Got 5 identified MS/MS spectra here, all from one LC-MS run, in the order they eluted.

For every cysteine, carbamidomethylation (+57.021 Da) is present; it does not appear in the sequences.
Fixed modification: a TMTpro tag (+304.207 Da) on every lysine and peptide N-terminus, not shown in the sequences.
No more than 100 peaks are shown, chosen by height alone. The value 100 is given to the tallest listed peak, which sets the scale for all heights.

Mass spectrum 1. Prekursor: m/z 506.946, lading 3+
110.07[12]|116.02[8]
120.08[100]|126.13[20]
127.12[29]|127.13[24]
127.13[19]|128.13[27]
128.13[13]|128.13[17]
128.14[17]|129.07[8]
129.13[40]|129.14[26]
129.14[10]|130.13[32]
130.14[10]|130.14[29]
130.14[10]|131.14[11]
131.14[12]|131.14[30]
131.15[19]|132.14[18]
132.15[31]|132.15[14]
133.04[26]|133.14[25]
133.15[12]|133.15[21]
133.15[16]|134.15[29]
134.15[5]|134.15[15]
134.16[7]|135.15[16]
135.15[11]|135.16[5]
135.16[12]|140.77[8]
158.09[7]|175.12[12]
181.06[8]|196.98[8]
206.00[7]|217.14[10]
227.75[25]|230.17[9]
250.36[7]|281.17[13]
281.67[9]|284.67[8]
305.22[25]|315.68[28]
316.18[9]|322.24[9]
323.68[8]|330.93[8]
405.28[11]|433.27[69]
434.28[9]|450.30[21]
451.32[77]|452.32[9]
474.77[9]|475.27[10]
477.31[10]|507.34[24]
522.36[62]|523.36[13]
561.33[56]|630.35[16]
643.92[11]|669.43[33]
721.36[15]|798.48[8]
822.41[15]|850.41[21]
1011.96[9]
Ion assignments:
451.32 → y1
522.36 → y2
669.43 → y3
798.48 → y4
433.27 → b1
561.33 → b2
721.36 → b3
850.41 → b4
405.28 → a1
822.41 → a4
120.08 → Imm-F
133.04 → Imm-C(cam)
305.22 → whole tag
126.13 → tag reporter
127.12 → tag reporter
127.13 → tag reporter
127.13 → tag reporter
128.13 → tag reporter
128.13 → tag reporter
128.13 → tag reporter
128.14 → tag reporter
129.13 → tag reporter
129.14 → tag reporter
129.14 → tag reporter
130.13 → tag reporter
130.14 → tag reporter
130.14 → tag reporter
130.14 → tag reporter
131.14 → tag reporter
131.14 → tag reporter
131.14 → tag reporter
131.15 → tag reporter
132.14 → tag reporter
132.15 → tag reporter
132.15 → tag reporter
133.14 → tag reporter
133.15 → tag reporter
133.15 → tag reporter
133.15 → tag reporter
134.15 → tag reporter
134.15 → tag reporter
134.15 → tag reporter
134.16 → tag reporter
135.15 → tag reporter
135.15 → tag reporter
135.16 → tag reporter
135.16 → tag reporter
434.28 → b1 M+1
452.32 → y1 M+1
523.36 → y2 M+1
Proposed peptides:
  QQCEFAK	0.99
Bond coverage: 6 of 6
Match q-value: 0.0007
Taxon: Homo sapiens

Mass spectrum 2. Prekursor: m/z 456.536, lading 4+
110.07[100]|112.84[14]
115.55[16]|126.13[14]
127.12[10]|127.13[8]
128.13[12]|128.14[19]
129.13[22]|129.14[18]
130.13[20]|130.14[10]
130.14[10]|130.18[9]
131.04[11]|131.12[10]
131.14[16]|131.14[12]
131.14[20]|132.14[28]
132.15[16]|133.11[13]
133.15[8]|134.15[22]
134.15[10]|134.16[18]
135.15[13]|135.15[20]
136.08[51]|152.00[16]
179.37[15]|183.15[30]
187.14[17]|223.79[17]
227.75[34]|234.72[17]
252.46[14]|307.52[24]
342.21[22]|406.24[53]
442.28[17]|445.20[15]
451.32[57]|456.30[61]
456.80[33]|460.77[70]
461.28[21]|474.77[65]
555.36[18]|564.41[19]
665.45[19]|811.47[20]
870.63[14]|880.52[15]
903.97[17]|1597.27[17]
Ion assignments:
451.32 → y1
564.41 → y2
665.45 → y3
555.36 → b2
342.21 → b3^2
811.47 → b4
406.24 → b4^2
474.77 → b5^2
110.07 → Imm-H
126.13 → tag reporter
127.12 → tag reporter
127.13 → tag reporter
128.13 → tag reporter
128.14 → tag reporter
129.13 → tag reporter
129.14 → tag reporter
130.13 → tag reporter
130.14 → tag reporter
130.14 → tag reporter
131.14 → tag reporter
131.14 → tag reporter
131.14 → tag reporter
132.14 → tag reporter
132.15 → tag reporter
133.15 → tag reporter
134.15 → tag reporter
134.15 → tag reporter
134.16 → tag reporter
135.15 → tag reporter
135.15 → tag reporter
Proposed peptides:
  LHQQHPLTLK	0.98
Bond coverage: 7 of 9
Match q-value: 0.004
Taxon: Homo sapiens

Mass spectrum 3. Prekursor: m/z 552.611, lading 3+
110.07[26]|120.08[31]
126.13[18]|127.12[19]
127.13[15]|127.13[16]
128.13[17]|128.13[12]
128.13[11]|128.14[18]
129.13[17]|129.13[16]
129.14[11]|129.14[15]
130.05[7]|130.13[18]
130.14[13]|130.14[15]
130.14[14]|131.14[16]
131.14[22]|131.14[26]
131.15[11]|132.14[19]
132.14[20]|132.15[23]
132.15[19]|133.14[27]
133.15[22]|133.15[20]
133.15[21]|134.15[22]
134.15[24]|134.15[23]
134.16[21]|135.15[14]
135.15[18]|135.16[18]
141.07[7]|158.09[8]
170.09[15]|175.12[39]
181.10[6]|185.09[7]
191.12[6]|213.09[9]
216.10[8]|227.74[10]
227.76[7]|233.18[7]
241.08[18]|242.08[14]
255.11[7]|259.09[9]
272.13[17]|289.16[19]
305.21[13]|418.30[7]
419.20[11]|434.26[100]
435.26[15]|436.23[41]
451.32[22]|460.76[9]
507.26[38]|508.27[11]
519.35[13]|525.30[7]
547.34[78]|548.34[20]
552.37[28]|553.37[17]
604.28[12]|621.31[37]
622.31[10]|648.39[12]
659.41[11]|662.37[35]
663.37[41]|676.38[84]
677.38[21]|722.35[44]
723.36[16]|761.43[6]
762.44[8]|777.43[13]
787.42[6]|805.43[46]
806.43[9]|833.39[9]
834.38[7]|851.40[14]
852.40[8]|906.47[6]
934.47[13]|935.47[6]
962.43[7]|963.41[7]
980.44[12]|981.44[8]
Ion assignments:
175.12 → y1
289.16 → y2
436.23 → y3
507.26 → y4
621.31 → y5
722.35 → y6
851.40 → y7
980.44 → y8
434.26 → b1
547.34 → b2
676.38 → b3
805.43 → b4
934.47 → b5
158.09 → y1-NH3
272.13 → y2-NH3
419.20 → y3-NH3
604.28 → y5-NH3
833.39 → y7-H2O
834.38 → y7-NH3
962.43 → y8-H2O
963.41 → y8-NH3
787.42 → b4-H2O
519.35 → a2
648.39 → a3
777.43 → a4
906.47 → a5
216.10 → int. TN
241.08 → int. EE-H2O
259.09 → int. EE
120.08 → Imm-F
305.21 → whole tag
126.13 → tag reporter
127.12 → tag reporter
127.13 → tag reporter
127.13 → tag reporter
128.13 → tag reporter
128.13 → tag reporter
128.13 → tag reporter
128.14 → tag reporter
129.13 → tag reporter
129.13 → tag reporter
129.14 → tag reporter
129.14 → tag reporter
130.13 → tag reporter
130.14 → tag reporter
130.14 → tag reporter
130.14 → tag reporter
131.14 → tag reporter
131.14 → tag reporter
131.14 → tag reporter
131.15 → tag reporter
132.14 → tag reporter
132.14 → tag reporter
132.15 → tag reporter
132.15 → tag reporter
133.14 → tag reporter
133.15 → tag reporter
133.15 → tag reporter
133.15 → tag reporter
134.15 → tag reporter
134.15 → tag reporter
134.15 → tag reporter
134.16 → tag reporter
135.15 → tag reporter
135.15 → tag reporter
135.16 → tag reporter
435.26 → b1 M+1
508.27 → y4 M+1
622.31 → y5 M+1
677.38 → b3 M+1
723.36 → y6 M+1
806.43 → b4 M+1
852.40 → y7 M+1
935.47 → b5 M+1
981.44 → y8 M+1
Proposed peptides:
  ELEEETNAFNR	0.99
Bond coverage: 10 of 10
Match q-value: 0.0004
Taxon: Homo sapiens

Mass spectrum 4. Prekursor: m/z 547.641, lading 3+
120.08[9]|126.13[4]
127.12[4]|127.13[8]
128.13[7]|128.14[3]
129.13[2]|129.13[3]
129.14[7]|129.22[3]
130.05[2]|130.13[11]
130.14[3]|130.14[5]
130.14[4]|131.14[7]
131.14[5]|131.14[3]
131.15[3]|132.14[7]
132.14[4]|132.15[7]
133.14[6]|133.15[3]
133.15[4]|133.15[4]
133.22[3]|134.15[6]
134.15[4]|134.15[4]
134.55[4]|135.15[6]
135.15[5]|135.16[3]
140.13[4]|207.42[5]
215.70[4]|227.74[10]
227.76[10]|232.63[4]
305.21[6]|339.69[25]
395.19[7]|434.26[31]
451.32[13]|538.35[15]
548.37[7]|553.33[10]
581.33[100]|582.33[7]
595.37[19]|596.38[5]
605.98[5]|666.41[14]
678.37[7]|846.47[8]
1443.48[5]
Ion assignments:
451.32 → y1
538.35 → y2
595.37 → y3
666.41 → y4
434.26 → b1
581.33 → b2
678.37 → b3
846.47 → b5
553.33 → a2
395.19 → int. PPAE
120.08 → Imm-F
305.21 → whole tag
126.13 → tag reporter
127.12 → tag reporter
127.13 → tag reporter
128.13 → tag reporter
128.14 → tag reporter
129.13 → tag reporter
129.13 → tag reporter
129.14 → tag reporter
130.13 → tag reporter
130.14 → tag reporter
130.14 → tag reporter
130.14 → tag reporter
131.14 → tag reporter
131.14 → tag reporter
131.14 → tag reporter
131.15 → tag reporter
132.14 → tag reporter
132.14 → tag reporter
132.15 → tag reporter
133.14 → tag reporter
133.15 → tag reporter
133.15 → tag reporter
133.15 → tag reporter
134.15 → tag reporter
134.15 → tag reporter
134.15 → tag reporter
135.15 → tag reporter
135.15 → tag reporter
135.16 → tag reporter
582.33 → b2 M+1
596.38 → y3 M+1
Proposed peptides:
  EFPPAEAGSK	0.99
Bond coverage: 8 of 9
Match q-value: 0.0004
Taxon: Homo sapiens

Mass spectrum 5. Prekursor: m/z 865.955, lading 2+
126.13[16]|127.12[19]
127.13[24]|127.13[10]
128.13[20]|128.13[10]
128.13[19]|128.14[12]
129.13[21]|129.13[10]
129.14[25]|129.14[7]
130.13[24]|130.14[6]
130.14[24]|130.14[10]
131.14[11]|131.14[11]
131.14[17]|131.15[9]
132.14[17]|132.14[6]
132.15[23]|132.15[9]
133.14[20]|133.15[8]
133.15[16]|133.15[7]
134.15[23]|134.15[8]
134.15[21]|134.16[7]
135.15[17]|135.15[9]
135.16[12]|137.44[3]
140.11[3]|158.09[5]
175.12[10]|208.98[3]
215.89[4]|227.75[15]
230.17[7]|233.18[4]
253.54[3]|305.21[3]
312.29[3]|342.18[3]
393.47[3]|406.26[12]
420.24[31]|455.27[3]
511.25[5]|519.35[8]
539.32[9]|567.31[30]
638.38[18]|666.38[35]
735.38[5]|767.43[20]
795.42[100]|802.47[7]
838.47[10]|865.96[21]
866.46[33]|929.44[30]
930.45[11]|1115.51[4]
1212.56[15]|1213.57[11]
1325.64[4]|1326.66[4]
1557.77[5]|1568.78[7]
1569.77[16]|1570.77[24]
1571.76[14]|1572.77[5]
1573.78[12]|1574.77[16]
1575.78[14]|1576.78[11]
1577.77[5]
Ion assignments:
175.12 → y1
929.44 → y7
1115.51 → y9
1212.56 → y10
1325.64 → y11
406.26 → b1
519.35 → b2
802.47 → b5
158.09 → y1-NH3
865.96 → prec^2
305.21 → whole tag
126.13 → tag reporter
127.12 → tag reporter
127.13 → tag reporter
127.13 → tag reporter
128.13 → tag reporter
128.13 → tag reporter
128.13 → tag reporter
128.14 → tag reporter
129.13 → tag reporter
129.13 → tag reporter
129.14 → tag reporter
129.14 → tag reporter
130.13 → tag reporter
130.14 → tag reporter
130.14 → tag reporter
130.14 → tag reporter
131.14 → tag reporter
131.14 → tag reporter
131.14 → tag reporter
131.15 → tag reporter
132.14 → tag reporter
132.14 → tag reporter
132.15 → tag reporter
132.15 → tag reporter
133.14 → tag reporter
133.15 → tag reporter
133.15 → tag reporter
133.15 → tag reporter
134.15 → tag reporter
134.15 → tag reporter
134.15 → tag reporter
134.16 → tag reporter
135.15 → tag reporter
135.15 → tag reporter
135.16 → tag reporter
866.46 → prec^2 M+1
930.45 → y7 M+1
1213.57 → y10 M+1
1326.66 → y11 M+1
Proposed peptides:
  TLPADVQNYYSR	0.90
Bond coverage: 5 of 11
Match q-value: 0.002
Taxon: Homo sapiens

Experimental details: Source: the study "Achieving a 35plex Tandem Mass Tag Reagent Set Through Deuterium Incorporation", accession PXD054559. The sample was taken from Homo sapiens. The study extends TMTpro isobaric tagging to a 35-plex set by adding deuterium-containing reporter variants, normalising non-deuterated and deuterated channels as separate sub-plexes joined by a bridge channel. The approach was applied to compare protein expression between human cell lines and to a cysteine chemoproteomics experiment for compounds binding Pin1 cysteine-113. Recorded for this sample: material: cells. enzyme=trypsin. Tandem mass spectra were obtained by HCD.